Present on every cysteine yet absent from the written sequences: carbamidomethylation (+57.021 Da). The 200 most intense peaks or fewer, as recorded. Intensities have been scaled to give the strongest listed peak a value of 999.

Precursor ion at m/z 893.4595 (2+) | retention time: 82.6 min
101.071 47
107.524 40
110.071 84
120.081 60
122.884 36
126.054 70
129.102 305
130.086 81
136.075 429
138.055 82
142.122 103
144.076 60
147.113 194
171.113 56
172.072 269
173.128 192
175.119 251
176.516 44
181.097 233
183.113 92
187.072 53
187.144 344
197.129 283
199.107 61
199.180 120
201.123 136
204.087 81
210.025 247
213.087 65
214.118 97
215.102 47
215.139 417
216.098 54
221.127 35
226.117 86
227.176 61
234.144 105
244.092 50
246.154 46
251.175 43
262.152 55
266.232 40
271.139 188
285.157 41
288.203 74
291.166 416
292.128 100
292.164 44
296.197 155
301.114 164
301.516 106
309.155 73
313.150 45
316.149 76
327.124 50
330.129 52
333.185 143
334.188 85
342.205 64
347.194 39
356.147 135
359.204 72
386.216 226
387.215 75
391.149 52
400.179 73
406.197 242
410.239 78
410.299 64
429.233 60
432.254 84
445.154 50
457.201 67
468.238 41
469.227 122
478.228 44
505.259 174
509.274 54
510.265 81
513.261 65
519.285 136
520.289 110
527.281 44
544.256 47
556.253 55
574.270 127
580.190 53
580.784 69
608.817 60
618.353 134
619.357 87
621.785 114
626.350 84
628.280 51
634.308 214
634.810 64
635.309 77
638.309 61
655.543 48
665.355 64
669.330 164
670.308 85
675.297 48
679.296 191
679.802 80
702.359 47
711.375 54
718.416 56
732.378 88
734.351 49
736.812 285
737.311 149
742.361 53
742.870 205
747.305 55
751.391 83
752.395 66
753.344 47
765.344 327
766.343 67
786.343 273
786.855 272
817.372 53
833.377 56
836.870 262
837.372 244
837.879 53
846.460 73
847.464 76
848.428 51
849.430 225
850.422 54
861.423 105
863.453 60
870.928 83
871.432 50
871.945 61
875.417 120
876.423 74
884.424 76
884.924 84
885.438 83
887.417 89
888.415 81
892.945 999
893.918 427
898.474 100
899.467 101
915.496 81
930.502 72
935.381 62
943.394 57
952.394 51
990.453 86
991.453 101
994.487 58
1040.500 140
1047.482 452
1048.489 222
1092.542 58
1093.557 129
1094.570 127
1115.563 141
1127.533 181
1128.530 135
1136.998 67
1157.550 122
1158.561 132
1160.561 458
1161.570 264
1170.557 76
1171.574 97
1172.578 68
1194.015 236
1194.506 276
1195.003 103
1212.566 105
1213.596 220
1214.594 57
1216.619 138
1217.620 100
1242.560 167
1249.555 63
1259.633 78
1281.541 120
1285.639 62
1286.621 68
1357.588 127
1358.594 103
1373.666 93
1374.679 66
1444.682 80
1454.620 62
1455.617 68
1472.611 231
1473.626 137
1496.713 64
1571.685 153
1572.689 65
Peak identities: 175.12 y1 +R, 246.15 y2 +A, 432.25 y4 +SV, 732.38 y6 +HY, 861.42 y7 +E, 990.45 y8 +E, 1047.48 y9 +G, 1160.56 y10 +I, 580.78 y10^2+, 1259.63 y11 +V, 1373.67 y12 +N, 227.18 b2 +IL, 342.21 b3 +D, 527.28 b5 +AN, 626.35 b6 +V, 509.27 b5-H2O, 669.33 b12-NH3^2+, 199.18 a2, 110.07 imm. H, 136.08 imm. Y, 991.45 y8 M+1, 1048.49 y9 M+1, 1161.57 y10 M+1, 1374.68 y12 M+1
Candidates, best first: {"ILDANVIGEEHYSVAR": "very high, 99%"}
Modified residues: none; Bond coverage: 12 of 15; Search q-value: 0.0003; Protein match: ATP synthase subunit beta (atp synthase, A0A0M7B7E8); Order not fixed by the main ion series: H11-Y12, S13-V14
Another precursor seems to contribute: ANDPTQYM(+15.99)EVVSVASR (2+, m/z 891.92): 262.15 y2, 301.11 b3, 333.19 y3, 519.29 y5, 618.35 y6, 846.46 y8

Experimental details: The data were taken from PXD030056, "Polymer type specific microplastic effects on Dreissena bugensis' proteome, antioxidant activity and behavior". The sample derives from Dreissena rostriformis bugensis. The sample: material: digestive gland. Digestion: trypsin. MS used: Q Exactive HF-X.